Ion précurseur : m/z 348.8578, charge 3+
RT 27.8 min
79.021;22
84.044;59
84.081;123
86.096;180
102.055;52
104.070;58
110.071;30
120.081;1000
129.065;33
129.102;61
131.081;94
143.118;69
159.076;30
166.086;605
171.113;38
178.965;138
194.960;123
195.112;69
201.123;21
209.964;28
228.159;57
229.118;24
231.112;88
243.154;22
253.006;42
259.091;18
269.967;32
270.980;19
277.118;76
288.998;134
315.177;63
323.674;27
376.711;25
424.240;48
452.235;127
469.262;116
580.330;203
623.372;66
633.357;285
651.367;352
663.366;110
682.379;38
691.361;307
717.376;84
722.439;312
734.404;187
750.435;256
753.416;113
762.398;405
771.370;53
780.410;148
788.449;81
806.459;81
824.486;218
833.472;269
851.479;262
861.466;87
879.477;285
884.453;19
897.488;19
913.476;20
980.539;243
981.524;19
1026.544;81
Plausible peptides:
- SARHKAVEF: high
PTMs: none; Calculated monoisotopic mass: 1043.5512 Da; Mass error: +0.3 ppm; Share of listed intensity explained: 55%; Bonds covered: 7 of 8; Taxon: Homo sapiens
Peak assignments:
84.044,imm(E-H2O)
84.081,imm(K-NH3)
102.055,imm(E)
110.071,imm(H)
120.081,imm(F)
131.081,a2
143.118,internal AV-CO
159.076,b2
166.086,y1
171.113,internal AV
201.123,internal VE-CO
229.118,internal VE
277.118,y2-H2O
315.177,b3
424.240,a4
452.235,b4
580.330,b5
623.372,a6
633.357,b6-H2O
651.367,b6
722.439,a7
750.435,b7
851.479,a8
861.466,b8-H2O
879.477,b8

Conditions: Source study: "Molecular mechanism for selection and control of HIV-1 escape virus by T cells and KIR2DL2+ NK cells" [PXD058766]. Species listed for the study: Homo sapiens and Human immunodeficiency virus 1. HLA class I-peptide complexes immunoprecipitated with W6/32 from infected cells, acid-eluted, RP-HPLC pre-fractionated into odd/even pools; nanoLC C18 60 min gradient, Q Exactive HF-X DDA, HCD. Experimental condition: strain: CD4.221-C*12:02; material: B lymphoblastoid cells; treatment: HIV-1 NL4-3 infection; genotype: virus wild type; time: 3 days post infection; extract: HLA class I peptides (W6/32 immunoprecipitation); fraction: odd fraction pool. Protease digestion: not performed.